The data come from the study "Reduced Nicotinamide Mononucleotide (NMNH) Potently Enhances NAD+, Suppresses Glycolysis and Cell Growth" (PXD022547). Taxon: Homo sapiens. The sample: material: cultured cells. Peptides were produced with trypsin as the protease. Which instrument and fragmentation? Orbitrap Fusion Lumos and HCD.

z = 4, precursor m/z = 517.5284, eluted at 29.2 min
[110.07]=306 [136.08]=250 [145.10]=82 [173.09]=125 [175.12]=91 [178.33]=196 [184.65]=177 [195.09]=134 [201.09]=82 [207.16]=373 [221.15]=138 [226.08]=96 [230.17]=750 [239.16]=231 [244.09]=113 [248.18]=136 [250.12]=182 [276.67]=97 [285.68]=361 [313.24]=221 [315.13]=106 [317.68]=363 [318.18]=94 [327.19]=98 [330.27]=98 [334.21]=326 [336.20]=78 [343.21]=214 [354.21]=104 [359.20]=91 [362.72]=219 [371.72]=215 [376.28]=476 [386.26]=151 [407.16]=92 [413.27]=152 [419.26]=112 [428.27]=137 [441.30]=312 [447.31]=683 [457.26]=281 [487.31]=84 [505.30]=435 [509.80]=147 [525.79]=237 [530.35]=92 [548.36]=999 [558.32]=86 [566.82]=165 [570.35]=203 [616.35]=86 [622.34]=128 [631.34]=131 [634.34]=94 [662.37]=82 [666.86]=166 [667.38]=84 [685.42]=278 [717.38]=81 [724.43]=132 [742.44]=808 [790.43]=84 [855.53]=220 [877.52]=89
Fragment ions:
mz,ion
376.28,y1 +K(+229.16)
447.31,y2 +A
548.36,y3 +T
685.42,y4 +H
343.21,y4^2
742.44,y5 +G
371.72,y5^2
855.53,y6 +L
428.27,y6^2
509.80,y7^2 +Y
566.82,y8^2 +N
631.34,y9^2 +E
666.86,y10^2 +A
717.38,y11^2 +T
505.30,b2 +M(+15.99)K(+229.16)
634.34,b3 +E
317.68,b3^2
530.35,y3-H2O
334.21,y4-H2O^2
724.43,y5-H2O
362.72,y5-H2O^2
419.26,y6-H2O^2
622.34,y9-H2O^2
441.30,b2-CH4SO
570.35,b3-CH4SO
359.20,b4-H2O^2
145.10,TA-CO internal
173.09,TA internal
195.09,GH internal
201.09,AE internal
226.08,EN-H2O internal
244.09,EN internal
315.13,AEN internal
407.16,ENY internal
487.31,K(+229.16)E internal
110.07,Imm-H
136.08,Imm-Y
230.17,whole tag
ID: M(+15.99)K(+229.16)ETAENYLGHTAK(+229.16)
How sure: 99%
Theoretical neutral mass: 2066.0872 Da | Bonds covered: 12 of 13 | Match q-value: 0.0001 | Protein's organism: Homo sapiens | Residues the ladder does not order: M1-K2